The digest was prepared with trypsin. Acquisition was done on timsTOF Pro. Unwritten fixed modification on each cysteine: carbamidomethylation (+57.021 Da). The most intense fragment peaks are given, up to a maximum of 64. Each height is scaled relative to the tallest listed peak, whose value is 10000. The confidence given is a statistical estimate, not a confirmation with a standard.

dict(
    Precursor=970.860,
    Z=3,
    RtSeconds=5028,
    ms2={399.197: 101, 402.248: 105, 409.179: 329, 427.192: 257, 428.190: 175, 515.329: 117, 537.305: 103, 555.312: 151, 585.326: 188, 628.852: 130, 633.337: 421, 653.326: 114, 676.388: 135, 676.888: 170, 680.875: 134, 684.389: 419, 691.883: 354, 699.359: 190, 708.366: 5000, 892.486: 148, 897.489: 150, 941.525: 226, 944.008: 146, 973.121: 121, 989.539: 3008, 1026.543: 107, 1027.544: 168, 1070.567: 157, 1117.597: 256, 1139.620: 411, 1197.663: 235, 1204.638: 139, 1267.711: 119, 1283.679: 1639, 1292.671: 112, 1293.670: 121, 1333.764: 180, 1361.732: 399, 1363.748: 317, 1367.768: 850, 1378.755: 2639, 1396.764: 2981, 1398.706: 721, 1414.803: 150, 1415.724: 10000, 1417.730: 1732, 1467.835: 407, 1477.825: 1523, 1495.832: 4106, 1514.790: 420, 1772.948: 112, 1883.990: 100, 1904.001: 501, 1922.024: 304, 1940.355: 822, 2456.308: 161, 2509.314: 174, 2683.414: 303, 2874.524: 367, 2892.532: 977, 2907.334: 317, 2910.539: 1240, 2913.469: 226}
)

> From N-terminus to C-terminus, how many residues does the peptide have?
Number of residues: 26.

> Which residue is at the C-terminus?
Residue: arginine (R).

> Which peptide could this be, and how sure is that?
QVVEVDKVELGSLVPNSQPETFINIR
Reliability: confident, 99%

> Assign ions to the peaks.
1415.724  y12
708.366  y12^2
1495.832  b14
989.539  y8
1396.764  b13
1378.755  b13-H2O
1283.679  b12
1477.825  b14-H2O
2910.539  parent
1398.706  y12-NH3
1904.001  b18-H2O
633.337  b12-H2O^2
1514.790  y13
1139.620  b10
1467.835  a14
1922.024  b18
2683.414  y24
427.192  int. PNSQ
1117.597  y9
699.359  y12-H2O^2
2509.314  b23
555.312  b5
892.486  y7
1204.638  y10
515.329  y4
1292.671  y23^2
1026.543  b9
402.248  y3
537.305  b5-H2O